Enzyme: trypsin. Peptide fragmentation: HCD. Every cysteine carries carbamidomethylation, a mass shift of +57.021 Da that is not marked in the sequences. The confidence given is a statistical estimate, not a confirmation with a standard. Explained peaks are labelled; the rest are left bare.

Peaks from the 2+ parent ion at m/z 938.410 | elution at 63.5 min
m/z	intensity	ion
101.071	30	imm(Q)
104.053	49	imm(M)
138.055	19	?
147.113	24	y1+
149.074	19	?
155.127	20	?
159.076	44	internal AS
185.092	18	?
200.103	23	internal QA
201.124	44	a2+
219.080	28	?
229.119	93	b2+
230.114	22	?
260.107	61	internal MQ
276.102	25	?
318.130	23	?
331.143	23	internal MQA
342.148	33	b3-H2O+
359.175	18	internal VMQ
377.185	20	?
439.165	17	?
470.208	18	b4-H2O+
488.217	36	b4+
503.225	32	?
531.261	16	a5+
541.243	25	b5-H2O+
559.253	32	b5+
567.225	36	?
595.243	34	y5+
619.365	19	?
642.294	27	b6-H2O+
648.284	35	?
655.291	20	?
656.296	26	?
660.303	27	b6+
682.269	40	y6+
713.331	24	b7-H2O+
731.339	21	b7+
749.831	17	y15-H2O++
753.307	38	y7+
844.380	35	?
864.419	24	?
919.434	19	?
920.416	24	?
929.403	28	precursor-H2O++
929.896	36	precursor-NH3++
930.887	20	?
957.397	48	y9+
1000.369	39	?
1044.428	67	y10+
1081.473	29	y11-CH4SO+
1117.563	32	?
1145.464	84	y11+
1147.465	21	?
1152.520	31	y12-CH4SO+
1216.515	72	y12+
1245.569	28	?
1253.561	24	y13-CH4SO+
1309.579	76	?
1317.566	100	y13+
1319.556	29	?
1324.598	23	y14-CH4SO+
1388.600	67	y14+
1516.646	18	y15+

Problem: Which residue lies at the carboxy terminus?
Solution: Lysine, written K.

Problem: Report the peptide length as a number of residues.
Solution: Residues: 18.

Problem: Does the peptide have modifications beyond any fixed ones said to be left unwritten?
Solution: Yes, it has oxidation on M15.

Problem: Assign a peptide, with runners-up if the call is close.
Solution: EVMQATATSGFASGM(ox)EDK [very high, 99%]

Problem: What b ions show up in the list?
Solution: b2, b4, b5, b6 and b7.

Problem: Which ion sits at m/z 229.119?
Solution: The ion observed at m/z 229.119 is b2+. It represents the first 2 residues (EV), charge 1+.

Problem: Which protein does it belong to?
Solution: WW domain-containing adapter protein with coiled-coil (WAC, Q9BTA9), residues 190 to 207.

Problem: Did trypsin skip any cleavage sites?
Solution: No missed cleavages.